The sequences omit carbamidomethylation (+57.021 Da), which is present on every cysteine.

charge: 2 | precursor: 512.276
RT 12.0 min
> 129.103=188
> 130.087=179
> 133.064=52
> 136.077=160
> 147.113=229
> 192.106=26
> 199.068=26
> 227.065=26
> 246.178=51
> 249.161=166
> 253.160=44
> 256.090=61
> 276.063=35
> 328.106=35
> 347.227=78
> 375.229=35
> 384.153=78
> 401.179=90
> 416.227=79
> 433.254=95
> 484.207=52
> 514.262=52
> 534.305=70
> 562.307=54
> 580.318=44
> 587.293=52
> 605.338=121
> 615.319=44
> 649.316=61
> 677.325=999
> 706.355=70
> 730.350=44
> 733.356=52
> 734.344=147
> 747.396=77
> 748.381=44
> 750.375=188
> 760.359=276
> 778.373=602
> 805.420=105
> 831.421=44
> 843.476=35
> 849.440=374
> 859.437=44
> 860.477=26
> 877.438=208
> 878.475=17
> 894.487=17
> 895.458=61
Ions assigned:
y1 147.113
y2 246.178
y3 347.227
y6 747.396
y7 860.477
b3 433.254
b4 562.307
b5 677.325
b6 778.373
b7 877.438
y1-18 129.103
y1-17 130.087
b3-17 416.227
b6-18 760.359
b7-18 859.437
a2 249.161
a4 534.305
a6 750.375
a7 849.440
internal RED 401.179
internal LRED 514.262
immonium Y 136.077
Hits:
1. YLREDTVK [high, 99%]
Elemental formula: C45H74N12O15 | Calculated mass: 1022.5397 Da | From protein: Carboxypeptidase (CPVL, G1TBX4) | Position in protein: 360-367 | Organism: Oryctolagus cuniculus | Observed mass: 1022.537 Da

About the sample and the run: The origin of the sample is Oryctolagus cuniculus. The study asks whether 18 generations of selection for daily weight gain in a paternal rabbit line changed semen traits, the seminal plasma and sperm proteome, and fertility, by comparing two groups re-derived from vitrified embryos. These runs form a spectral library: a pool of seminal plasma from both groups, split into gel slices and run in data-dependent mode to support later SWATH quantification. Recorded for this sample: strain: paternal line R; material: seminal plasma; extract: 1D SDS-PAGE gel slices, in-gel trypsin digest. Digest: trypsin. For these measurements the instrument was TripleTOF 5600.